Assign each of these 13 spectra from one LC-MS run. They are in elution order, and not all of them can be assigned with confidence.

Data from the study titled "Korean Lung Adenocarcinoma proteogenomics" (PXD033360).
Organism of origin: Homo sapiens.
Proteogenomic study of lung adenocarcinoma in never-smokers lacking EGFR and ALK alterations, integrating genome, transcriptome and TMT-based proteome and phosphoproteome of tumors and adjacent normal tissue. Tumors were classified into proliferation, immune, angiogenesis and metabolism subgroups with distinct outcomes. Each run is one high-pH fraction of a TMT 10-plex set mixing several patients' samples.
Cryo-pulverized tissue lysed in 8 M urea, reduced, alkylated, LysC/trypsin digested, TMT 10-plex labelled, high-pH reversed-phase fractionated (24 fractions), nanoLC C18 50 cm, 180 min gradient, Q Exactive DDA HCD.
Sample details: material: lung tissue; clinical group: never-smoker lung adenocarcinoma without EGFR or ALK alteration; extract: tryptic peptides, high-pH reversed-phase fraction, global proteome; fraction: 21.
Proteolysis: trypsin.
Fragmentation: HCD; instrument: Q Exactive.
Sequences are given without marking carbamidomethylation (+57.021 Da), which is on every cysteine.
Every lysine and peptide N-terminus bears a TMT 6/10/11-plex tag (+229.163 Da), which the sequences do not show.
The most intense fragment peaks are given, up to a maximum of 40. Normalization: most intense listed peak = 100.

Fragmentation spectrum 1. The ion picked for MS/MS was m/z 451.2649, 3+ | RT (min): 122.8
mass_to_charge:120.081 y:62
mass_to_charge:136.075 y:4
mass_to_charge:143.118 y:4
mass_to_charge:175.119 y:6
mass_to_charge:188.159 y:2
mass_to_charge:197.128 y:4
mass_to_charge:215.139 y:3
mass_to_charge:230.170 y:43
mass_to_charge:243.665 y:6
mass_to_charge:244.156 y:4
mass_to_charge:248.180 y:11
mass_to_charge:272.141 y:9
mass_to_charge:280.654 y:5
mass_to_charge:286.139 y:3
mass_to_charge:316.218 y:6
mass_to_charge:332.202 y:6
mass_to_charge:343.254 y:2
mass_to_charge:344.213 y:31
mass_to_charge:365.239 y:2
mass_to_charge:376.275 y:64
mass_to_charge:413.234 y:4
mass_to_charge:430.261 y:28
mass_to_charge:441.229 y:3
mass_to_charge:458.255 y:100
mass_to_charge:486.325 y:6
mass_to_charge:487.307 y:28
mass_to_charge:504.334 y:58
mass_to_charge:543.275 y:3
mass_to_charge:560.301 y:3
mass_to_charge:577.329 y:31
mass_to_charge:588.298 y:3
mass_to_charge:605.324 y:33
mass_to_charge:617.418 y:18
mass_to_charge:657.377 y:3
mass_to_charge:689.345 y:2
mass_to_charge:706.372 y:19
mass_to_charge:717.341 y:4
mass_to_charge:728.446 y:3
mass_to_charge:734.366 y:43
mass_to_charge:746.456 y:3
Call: NNFEIQK at M+1
Est. probability: 0.99
Other contenders: none
Chemical formula: C55[13C]8H101N13[15N]2O17; Calculated mass: 1349.7709 Da; Matched intensity: 88%; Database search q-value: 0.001; Measured neutral mass: 1350.773 Da (M+1 peak)
Peak labels: F immonium = 120.081; whole tag = 230.170; y2-NH3²⁺ = 244.156; a1 = 316.218; b1 = 344.213; y1 = 376.275; a2 = 430.261; b2-NH3 = 441.229; b2 = 458.255; y2-H2O = 486.325; y2-NH3 = 487.307; y2 = 504.334; a3 = 577.329; b3-NH3 = 588.298; b3 = 605.324; y3 = 617.418; a4 = 706.372; b4-NH3 = 717.341; y4-H2O = 728.446; b4 = 734.366; y4 = 746.456

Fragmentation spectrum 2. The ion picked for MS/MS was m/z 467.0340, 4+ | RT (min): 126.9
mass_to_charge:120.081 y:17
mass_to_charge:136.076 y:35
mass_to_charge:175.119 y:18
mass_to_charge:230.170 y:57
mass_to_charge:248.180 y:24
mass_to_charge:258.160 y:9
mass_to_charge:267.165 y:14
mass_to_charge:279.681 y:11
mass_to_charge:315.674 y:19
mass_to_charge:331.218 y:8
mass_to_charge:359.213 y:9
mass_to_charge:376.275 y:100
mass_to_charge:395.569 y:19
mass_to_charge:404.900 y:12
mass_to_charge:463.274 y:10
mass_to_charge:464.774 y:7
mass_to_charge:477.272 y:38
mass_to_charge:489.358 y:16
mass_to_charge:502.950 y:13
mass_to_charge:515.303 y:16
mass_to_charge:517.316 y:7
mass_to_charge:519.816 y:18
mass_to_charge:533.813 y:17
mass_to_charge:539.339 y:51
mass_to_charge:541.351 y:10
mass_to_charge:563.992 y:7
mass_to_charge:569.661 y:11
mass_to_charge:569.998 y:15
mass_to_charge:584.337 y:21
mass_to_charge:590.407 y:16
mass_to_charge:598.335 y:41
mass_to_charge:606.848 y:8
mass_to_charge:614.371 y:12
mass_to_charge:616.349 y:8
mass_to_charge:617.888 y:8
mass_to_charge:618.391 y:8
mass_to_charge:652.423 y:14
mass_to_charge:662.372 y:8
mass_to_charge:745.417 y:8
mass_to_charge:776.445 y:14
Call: ERDALRLELYK at M+1
Est. probability: 0.99
Other contenders: none
Chemical formula: C78[13C]8H144N20[15N]2O23; Calculated mass: 1863.0984 Da; Matched intensity: 58%; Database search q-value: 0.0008; Measured neutral mass: 1864.107 Da (M+1 peak)
Peak labels: Y immonium = 136.076; whole tag = 230.170; b2²⁺ = 258.160; b3²⁺ = 315.674; a1 = 331.218; b1 = 359.213; y1 = 376.275; b8³⁺ = 404.900; b6-NH3²⁺ = 477.272; y6-NH3²⁺ = 517.316; b7-NH3²⁺ = 533.813; y2 = 539.339; b8-NH3²⁺ = 598.335; b8²⁺ = 606.848; y8²⁺ = 617.888; y8²⁺+i = 618.391; y3 = 652.423

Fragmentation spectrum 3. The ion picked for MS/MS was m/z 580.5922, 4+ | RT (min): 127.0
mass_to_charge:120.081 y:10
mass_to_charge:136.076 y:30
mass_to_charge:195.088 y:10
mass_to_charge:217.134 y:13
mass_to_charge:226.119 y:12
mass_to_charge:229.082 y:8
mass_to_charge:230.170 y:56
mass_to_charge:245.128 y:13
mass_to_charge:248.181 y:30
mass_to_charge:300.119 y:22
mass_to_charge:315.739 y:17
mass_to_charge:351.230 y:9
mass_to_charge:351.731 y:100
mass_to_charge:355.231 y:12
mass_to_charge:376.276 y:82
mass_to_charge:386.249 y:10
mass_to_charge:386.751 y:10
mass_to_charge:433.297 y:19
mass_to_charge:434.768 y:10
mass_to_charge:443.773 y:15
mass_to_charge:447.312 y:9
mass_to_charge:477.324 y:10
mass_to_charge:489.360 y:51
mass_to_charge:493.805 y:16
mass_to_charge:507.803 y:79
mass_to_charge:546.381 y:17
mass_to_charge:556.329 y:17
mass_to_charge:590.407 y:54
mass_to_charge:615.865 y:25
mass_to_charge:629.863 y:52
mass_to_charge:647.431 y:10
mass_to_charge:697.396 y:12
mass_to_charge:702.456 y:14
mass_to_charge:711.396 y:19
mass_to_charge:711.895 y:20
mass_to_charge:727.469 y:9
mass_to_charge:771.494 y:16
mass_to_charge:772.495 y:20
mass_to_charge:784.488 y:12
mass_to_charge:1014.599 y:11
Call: KDPSQPFYLGHTIK at M+1
Est. probability: 0.99
Other contenders: none
Chemical formula: C100[13C]12H175N22[15N]3O27; Calculated mass: 2317.3403 Da; Matched intensity: 75%; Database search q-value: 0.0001; Measured neutral mass: 2318.340 Da (M+1 peak)
Peak labels: F immonium = 120.081; Y immonium = 136.076; GH internal = 195.088; PF-CO internal = 217.134; QP internal = 226.119; whole tag = 230.170; PF internal = 245.128; DPS internal = 300.119; b2²⁺ = 351.731; y4-H2O²⁺ = 355.231; y1 = 376.276; b4-H2O²⁺ = 434.768; b4²⁺ = 443.773; y2 = 489.360; b5²⁺ = 507.803; b6²⁺ = 556.329; y3 = 590.407; b7²⁺ = 629.863; b2 = 702.456; b8²⁺ = 711.396; b8²⁺+i = 711.895; y4 = 727.469; y5 = 784.488; b5 = 1014.599

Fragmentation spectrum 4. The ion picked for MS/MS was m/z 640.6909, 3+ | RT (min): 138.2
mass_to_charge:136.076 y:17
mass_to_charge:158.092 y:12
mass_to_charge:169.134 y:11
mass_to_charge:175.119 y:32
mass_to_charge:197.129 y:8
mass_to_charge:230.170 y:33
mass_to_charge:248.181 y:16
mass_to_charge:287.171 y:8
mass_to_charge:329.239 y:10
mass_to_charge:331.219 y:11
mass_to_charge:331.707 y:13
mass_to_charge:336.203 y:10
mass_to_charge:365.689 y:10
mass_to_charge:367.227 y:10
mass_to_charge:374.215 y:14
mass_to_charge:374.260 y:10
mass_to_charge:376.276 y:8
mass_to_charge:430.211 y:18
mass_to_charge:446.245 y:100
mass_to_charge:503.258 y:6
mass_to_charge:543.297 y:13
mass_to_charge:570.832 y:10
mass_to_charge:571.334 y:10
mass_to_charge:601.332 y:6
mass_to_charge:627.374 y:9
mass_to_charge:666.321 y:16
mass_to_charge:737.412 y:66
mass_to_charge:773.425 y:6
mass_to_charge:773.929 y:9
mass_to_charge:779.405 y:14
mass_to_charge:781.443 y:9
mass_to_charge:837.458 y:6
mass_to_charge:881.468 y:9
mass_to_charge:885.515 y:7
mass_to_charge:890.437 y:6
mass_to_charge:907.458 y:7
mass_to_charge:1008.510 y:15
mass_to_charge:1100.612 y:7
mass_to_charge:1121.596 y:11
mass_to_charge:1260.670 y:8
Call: TDPVRLTQLYEQAR at M+1
Est. probability: 0.99
Other contenders: none
Chemical formula: C81[13C]4H140N23[15N]O26; Calculated mass: 1918.0475 Da; Matched intensity: 77%; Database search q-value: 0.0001; Measured neutral mass: 1919.051 Da (M+1 peak)
Peak labels: Y immonium = 136.076; y1-NH3 = 158.092; PV-CO internal = 169.134; y1 = 175.119; PV internal = 197.129; whole tag = 230.170; b1 = 331.219; y3 = 374.215; b2 = 446.245; y4 = 503.258; b3 = 543.297; b8²⁺ = 570.832; b8²⁺+i = 571.334; b9²⁺ = 627.374; y5 = 666.321; y12²⁺ = 737.412; b11²⁺ = 773.425; b11²⁺+i = 773.929; y6 = 779.405; b5-NH3 = 781.443; b12²⁺ = 837.458; y7-NH3 = 890.437; y7 = 907.458; y8 = 1008.510; y9 = 1121.596; y10-NH3 = 1260.670

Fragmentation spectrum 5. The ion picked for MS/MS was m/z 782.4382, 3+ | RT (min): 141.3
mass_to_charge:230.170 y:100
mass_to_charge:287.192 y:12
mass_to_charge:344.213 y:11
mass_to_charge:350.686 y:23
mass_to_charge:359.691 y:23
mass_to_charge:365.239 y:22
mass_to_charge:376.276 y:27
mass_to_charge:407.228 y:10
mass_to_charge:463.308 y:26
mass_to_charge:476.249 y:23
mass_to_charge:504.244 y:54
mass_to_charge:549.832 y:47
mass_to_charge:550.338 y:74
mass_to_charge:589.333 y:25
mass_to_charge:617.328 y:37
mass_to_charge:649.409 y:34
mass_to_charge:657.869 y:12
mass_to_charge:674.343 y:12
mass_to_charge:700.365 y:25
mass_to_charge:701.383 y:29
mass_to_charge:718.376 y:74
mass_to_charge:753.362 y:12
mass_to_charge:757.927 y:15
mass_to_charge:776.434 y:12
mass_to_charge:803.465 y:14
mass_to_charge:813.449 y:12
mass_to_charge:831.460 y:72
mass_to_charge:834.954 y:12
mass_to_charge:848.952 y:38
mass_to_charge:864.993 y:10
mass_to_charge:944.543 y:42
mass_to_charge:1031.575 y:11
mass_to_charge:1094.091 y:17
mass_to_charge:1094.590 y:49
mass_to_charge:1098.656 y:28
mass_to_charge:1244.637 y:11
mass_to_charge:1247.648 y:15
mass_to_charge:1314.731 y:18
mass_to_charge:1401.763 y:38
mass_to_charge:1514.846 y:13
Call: IPKEDGESTD(-h2o)RLMGK
Est. probability: 0.35
Other contenders: none
Measured neutral mass: 2344.293 Da
Peak labels: whole tag = 230.170; y1 = 376.276; b6²⁺ = 549.832; b8²⁺ = 657.869; p-H2O³⁺ = 776.434; b11²⁺ = 834.954; b6 = 1098.656; b8 = 1314.731

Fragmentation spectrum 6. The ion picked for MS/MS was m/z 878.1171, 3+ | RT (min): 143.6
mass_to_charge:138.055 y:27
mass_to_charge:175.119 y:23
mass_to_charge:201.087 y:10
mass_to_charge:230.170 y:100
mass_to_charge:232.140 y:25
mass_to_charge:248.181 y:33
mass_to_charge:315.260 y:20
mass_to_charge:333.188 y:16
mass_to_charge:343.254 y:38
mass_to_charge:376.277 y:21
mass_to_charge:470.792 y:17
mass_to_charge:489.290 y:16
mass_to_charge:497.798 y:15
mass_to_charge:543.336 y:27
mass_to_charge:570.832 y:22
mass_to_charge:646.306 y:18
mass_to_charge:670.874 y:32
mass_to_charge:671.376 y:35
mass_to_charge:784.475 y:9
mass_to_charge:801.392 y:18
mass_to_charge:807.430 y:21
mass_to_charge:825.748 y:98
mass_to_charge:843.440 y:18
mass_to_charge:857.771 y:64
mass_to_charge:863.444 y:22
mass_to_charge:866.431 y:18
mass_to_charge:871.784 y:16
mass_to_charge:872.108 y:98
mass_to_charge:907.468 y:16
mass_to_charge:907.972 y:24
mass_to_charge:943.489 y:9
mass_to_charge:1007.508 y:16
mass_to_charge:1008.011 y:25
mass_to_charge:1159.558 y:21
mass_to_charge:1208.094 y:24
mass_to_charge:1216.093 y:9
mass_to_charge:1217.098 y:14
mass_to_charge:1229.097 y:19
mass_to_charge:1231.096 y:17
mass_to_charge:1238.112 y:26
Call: LAEQLRAEAELCAEAEETRGR at M+1
Est. probability: 0.99
Other contenders: none
Chemical formula: C105[13C]4H184N33[15N]O39S; Calculated mass: 2630.3285 Da; Matched intensity: 58%; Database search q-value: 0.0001; Measured neutral mass: 2631.329 Da (M+1 peak)
Peak labels: y1 = 175.119; AE internal = 201.087; whole tag = 230.170; y2 = 232.140; a1 = 315.260; b1 = 343.254; b6²⁺ = 470.792; y4 = 489.290; b7-NH3²⁺ = 497.798; b3 = 543.336; b8²⁺ = 570.832; y11²⁺ = 646.306; b10²⁺ = 670.874; b10²⁺+i = 671.376; b5 = 784.475; y7-NH3 = 801.392; b12²⁺ = 807.430; p-H2O³⁺ = 871.784; p-NH3³⁺ = 872.108; b14²⁺ = 907.468; b14²⁺+i = 907.972; b16²⁺ = 1007.508; b16²⁺+i = 1008.011

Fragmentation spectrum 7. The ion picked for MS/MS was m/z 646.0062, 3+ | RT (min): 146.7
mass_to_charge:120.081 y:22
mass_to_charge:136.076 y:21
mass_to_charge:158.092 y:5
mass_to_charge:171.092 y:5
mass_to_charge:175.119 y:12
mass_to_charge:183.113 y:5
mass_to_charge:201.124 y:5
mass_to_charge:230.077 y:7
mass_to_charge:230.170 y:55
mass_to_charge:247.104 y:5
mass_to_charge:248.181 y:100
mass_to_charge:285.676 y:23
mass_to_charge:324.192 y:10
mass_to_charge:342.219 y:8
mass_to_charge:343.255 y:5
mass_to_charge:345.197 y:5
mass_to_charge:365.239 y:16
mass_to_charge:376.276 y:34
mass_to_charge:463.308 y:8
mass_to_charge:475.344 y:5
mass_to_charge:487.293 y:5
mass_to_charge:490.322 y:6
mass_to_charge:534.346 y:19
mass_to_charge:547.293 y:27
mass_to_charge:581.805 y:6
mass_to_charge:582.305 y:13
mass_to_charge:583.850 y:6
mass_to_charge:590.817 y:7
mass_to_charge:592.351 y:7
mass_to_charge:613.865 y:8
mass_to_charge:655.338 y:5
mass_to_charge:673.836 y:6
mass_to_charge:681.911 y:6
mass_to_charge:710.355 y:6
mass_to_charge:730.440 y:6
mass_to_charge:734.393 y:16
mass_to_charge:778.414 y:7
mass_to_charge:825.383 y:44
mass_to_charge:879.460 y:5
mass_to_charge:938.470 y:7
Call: FIEDLNM(ox)YEASK at M+2
Est. probability: 0.75
Other contenders: none
Measured neutral mass: 1934.997 Da (M+2 peak)
Peak labels: F immonium = 120.081; Y immonium = 136.076; whole tag = 230.170; y1 = 376.276; y2 = 463.308; b2 = 490.322; y3 = 534.346; b4 = 734.393

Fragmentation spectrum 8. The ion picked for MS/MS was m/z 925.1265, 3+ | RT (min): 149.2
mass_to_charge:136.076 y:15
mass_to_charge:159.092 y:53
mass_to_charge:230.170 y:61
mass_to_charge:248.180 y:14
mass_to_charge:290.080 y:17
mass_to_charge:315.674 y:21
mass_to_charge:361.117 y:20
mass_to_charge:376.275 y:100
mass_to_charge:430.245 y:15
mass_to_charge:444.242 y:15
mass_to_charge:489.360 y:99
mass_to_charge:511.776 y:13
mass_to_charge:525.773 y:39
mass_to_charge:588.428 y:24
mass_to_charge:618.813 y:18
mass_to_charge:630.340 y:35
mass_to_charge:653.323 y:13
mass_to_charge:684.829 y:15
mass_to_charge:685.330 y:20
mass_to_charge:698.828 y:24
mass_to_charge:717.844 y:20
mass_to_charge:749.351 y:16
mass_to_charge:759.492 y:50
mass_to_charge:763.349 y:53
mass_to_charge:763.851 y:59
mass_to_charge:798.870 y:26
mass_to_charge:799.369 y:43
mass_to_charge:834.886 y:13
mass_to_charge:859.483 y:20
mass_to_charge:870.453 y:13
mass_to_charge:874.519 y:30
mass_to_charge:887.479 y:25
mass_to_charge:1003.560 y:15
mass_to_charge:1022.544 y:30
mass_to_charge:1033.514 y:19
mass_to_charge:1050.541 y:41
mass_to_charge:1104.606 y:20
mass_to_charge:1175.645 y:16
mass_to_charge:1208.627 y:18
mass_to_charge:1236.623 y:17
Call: REDSGLYWCEAATEDGNVLK at M+2
Est. probability: 0.99
Other contenders: none
Chemical formula: C114[13C]8H189N29[15N]2O40S; Calculated mass: 2770.3638 Da; Matched intensity: 88%; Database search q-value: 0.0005; Measured neutral mass: 2772.358 Da (M+2 peak)
Peak labels: Y immonium = 136.076; W immonium = 159.092; whole tag = 230.170; CE internal = 290.080; b3²⁺ = 315.674; CEA internal = 361.117; y1 = 376.275; b6²⁺ = 444.242; y2 = 489.360; b7²⁺ = 525.773; y3 = 588.428; b8²⁺ = 618.813; b3 = 630.340; b9²⁺ = 698.828; y5 = 759.492; b10²⁺ = 763.349; b10²⁺+i = 763.851; b11²⁺ = 798.870; b11²⁺+i = 799.369; a6 = 859.483; b6-NH3 = 870.453; y6 = 874.519; b6 = 887.479; y7 = 1003.560; a7 = 1022.544; b7-NH3 = 1033.514; b7 = 1050.541; y8 = 1104.606; y9 = 1175.645; a8 = 1208.627; b8 = 1236.623

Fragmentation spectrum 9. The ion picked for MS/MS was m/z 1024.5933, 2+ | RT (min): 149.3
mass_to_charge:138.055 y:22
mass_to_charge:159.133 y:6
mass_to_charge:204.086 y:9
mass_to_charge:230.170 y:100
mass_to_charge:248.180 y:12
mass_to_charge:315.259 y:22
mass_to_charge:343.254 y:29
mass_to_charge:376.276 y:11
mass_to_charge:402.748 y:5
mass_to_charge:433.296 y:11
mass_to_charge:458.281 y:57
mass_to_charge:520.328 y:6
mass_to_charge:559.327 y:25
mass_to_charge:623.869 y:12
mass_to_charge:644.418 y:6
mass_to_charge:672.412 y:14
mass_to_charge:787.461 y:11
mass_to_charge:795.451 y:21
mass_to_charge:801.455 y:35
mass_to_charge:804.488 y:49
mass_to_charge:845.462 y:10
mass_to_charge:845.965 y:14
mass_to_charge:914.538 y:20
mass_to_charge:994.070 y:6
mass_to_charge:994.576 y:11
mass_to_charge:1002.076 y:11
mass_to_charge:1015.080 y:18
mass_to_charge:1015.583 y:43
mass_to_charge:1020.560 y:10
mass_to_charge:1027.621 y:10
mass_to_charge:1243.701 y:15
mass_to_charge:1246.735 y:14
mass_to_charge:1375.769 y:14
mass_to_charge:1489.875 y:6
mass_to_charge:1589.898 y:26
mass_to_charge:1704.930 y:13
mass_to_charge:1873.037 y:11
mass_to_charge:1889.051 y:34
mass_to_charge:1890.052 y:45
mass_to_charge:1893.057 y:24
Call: IDTIEIITDRQSGK at M+1
Est. probability: 0.99
Other contenders: none
Chemical formula: C83[13C]8H157N21[15N]2O29; Calculated mass: 2046.1727 Da; Matched intensity: 72%; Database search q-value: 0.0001; Measured neutral mass: 2047.172 Da (M+1 peak)
Peak labels: whole tag = 230.170; a1 = 315.259; b1 = 343.254; y1 = 376.276; y2 = 433.296; b2 = 458.281; y3 = 520.328; b3 = 559.327; y9²⁺ = 623.869; a4 = 644.418; b4 = 672.412; y5-NH3 = 787.461; y12²⁺ = 795.451; b5 = 801.455; y5 = 804.488; b6 = 914.538; p-H2O²⁺ = 1015.080; p-NH3²⁺ = 1015.583; y7 = 1020.560; b7 = 1027.621; b9 = 1243.701; y9 = 1246.735; y10 = 1375.769; y12 = 1589.898; y13 = 1704.930

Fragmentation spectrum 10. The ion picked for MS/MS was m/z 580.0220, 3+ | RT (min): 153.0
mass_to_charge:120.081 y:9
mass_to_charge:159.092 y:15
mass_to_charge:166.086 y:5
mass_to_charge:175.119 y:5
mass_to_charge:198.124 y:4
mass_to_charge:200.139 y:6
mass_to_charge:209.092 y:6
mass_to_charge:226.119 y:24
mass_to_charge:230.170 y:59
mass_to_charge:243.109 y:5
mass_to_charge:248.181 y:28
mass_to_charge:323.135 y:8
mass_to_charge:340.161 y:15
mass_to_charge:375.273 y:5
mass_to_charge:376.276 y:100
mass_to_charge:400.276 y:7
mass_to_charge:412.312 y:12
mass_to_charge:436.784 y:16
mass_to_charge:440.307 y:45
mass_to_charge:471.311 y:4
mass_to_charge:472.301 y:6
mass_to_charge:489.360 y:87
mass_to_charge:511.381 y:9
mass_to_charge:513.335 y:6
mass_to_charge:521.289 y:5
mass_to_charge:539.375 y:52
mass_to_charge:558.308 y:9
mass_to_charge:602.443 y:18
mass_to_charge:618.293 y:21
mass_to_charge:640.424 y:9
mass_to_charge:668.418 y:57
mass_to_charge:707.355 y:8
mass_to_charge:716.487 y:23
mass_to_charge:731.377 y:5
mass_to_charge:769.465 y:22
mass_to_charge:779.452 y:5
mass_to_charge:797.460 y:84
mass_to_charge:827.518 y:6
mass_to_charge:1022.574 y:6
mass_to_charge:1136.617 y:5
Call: PLVEEPQNLIK
Est. probability: 0.99
Other contenders: none
Chemical formula: C74[13C]8H138N16[15N]2O22; Calculated mass: 1737.0442 Da; Matched intensity: 79%; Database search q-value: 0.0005; Measured neutral mass: 1737.044 Da
Peak labels: PQ-CO internal = 198.124; PQ internal = 226.119; whole tag = 230.170; QN internal = 243.109; PQN internal = 340.161; y1 = 376.276; a2 = 412.312; b2 = 440.307; y2 = 489.360; a3 = 511.381; b3 = 539.375; y3 = 602.443; a4 = 640.424; b4 = 668.418; y4 = 716.487; a5 = 769.465; b5-H2O = 779.452; b5 = 797.460; y5-NH3 = 827.518; b7 = 1022.574; b8 = 1136.617

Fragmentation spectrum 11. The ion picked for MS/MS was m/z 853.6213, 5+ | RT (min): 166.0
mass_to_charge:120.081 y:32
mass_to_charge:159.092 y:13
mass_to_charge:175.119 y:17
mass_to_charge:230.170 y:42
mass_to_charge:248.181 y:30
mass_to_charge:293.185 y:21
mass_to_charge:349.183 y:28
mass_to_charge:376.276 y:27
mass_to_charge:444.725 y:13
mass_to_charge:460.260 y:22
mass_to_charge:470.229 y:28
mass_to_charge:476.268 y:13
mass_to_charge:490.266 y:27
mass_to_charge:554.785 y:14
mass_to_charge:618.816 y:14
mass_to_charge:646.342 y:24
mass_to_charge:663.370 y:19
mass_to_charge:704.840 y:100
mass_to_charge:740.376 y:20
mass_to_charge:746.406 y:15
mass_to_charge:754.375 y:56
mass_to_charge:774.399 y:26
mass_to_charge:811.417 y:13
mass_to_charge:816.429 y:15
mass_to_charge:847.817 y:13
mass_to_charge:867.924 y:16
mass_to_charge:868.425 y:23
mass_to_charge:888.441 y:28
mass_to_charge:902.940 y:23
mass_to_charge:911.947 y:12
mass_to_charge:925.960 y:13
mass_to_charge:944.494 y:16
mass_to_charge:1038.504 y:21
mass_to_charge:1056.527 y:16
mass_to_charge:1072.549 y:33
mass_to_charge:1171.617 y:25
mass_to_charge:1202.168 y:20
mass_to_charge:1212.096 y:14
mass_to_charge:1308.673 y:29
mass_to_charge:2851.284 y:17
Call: DLGMM(ox)IHEQGDVIDSIEANVENAEVHVQQANQQLSR at M+1
Est. probability: 0.55
Other contenders: none
Measured neutral mass: 4263.070 Da (M+1 peak)
Peak labels: y1 = 175.119; whole tag = 230.170; b4 = 646.342; y7 = 816.429; b6-H2O = 888.441; y16²⁺ = 925.960; y8 = 944.494; y9 = 1072.549; y10 = 1171.617; y11 = 1308.673

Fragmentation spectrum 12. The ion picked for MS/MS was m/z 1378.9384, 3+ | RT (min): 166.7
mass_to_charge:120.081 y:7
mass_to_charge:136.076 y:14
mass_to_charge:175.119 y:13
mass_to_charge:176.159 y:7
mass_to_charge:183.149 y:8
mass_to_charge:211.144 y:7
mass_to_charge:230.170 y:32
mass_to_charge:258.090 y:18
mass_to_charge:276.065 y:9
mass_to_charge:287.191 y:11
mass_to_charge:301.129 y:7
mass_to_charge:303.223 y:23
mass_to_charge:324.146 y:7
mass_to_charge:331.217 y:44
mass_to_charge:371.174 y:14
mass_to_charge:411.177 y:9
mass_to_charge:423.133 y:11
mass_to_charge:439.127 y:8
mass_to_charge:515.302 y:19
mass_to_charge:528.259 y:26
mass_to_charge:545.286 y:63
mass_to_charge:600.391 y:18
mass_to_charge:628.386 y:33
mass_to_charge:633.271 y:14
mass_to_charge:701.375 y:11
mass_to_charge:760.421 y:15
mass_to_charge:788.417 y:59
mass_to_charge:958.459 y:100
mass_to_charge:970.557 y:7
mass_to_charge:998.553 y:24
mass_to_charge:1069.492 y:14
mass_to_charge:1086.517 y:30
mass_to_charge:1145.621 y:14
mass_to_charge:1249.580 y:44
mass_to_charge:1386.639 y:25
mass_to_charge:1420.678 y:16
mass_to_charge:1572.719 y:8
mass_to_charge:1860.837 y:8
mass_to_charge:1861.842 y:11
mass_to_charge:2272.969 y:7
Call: TPSICPLFCDYYN(deam)PEGQCEWHYQPCGVPCLR at M+1
Est. probability: 0.45
Other contenders: TPSICPLFCDYYNPEGQCEWHYQPCGVPCLR at M+2 (0.40)
Deamidation and a 13C precursor both add about 1 Da.
Measured neutral mass: 4133.793 Da (M+1 peak)
Peak labels for the leading candidate: F immonium = 120.081; Y immonium = 136.076; y1 = 175.119; PL-CO internal = 183.149; PL internal = 211.144; whole tag = 230.170; CP internal = 258.090; CD internal = 276.065; HY internal = 301.129; a1 = 303.223; WH internal = 324.146; b1 = 331.217; ICP internal = 371.174; FCD internal = 423.133; CDY internal = 439.127; b3 = 515.302; y4-NH3 = 528.259; y4 = 545.286; a4 = 600.391; b4 = 628.386; PLFCD internal = 633.271; y6 = 701.375; a5 = 760.421; b5 = 788.417; y8 = 958.459; a7 = 970.557; b7 = 998.553; y9-NH3 = 1069.492; y9 = 1086.517; b8 = 1145.621; y10 = 1249.580; y11 = 1386.639; b10 = 1420.678; y12 = 1572.719; b13 = 1861.842

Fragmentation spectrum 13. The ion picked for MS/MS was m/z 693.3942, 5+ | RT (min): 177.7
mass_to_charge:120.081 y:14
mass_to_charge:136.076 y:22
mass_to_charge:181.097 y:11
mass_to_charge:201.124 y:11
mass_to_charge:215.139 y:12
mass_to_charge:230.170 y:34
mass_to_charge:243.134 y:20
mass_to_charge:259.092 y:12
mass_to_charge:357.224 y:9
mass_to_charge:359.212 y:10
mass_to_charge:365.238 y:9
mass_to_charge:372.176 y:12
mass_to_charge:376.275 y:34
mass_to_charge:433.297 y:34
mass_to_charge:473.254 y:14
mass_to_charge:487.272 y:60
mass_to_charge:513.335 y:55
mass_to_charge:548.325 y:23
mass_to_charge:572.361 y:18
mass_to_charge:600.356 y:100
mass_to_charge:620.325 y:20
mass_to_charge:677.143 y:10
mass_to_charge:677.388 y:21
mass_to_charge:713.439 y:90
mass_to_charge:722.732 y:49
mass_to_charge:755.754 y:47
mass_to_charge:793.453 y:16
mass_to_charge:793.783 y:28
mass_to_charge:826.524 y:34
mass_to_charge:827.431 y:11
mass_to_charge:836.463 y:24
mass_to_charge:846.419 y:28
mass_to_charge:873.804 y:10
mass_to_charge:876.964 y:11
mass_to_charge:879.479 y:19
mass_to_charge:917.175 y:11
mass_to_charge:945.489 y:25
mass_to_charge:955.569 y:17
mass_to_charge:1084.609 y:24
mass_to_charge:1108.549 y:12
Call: EQLLLEELVSLVNQRDELVRDLDHK at M+1
Est. probability: 0.95
Other contenders: none
Chemical formula: C146[13C]8H259N39[15N]2O48; Calculated mass: 3460.9295 Da; Matched intensity: 74%; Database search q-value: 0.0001; Measured neutral mass: 3461.935 Da (M+1 peak)
Peak labels: SL internal = 201.124; LE-CO internal = 215.139; whole tag = 230.170; LE internal = 243.134; EE internal = 259.092; b1 = 359.212; LEE internal = 372.176; y1 = 376.275; b2 = 487.272; y2 = 513.335; a3 = 572.361; b3 = 600.356; y9²⁺ = 677.388; b4 = 713.439; y16³⁺ = 722.732; y17³⁺ = 755.754; y18³⁺ = 793.453; y18³⁺+i = 793.783; b5 = 826.524; y19³⁺ = 836.463; y20³⁺ = 879.479; y21³⁺ = 917.175; b6 = 955.569; b7 = 1084.609